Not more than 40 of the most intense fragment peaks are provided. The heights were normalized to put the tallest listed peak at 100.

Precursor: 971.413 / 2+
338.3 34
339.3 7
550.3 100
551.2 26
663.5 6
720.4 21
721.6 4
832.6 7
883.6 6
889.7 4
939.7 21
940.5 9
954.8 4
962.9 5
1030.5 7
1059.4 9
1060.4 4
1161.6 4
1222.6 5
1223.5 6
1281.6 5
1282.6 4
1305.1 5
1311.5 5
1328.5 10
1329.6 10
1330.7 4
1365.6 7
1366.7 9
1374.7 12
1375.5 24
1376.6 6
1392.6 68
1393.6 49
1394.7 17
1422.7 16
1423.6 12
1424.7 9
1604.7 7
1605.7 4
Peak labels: y2 (338.3); y4 (550.3); y4 isotope (551.2); y5 (663.5); y6 (720.4); y6 isotope (721.6); y14 2+ (832.6); y7 (883.6); y8 (1030.5); b9 (1059.4); b9 isotope (1060.4); y9 (1161.6); b10 (1222.6); y11 (1365.6); b12-H2O (1374.7); b12-NH3 (1375.5); b12-NH3 isotope (1376.6); b12 (1392.6); b12 isotope (1393.6); y12 (1422.7); y12 isotope (1423.6); b14 (1604.7); b14 isotope (1605.7)
Best candidate: YDQLGGM(ox)MM(ox)YGIPDYR (medium) or YDQLGGM(ox)M(ox)MYGIPDYR (very low) or YDQLGGMM(ox)M(ox)YGIPDYR (very low)
Same sequence; the site is what is uncertain.
Precursor neutral mass: 1940.811 Da

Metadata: The study's record names Bathymodiolus thermophilus and Bathymodiolus azoricus. The protease used was trypsin. Fragments were measured at unit resolution, so match them within 0.5 m/z.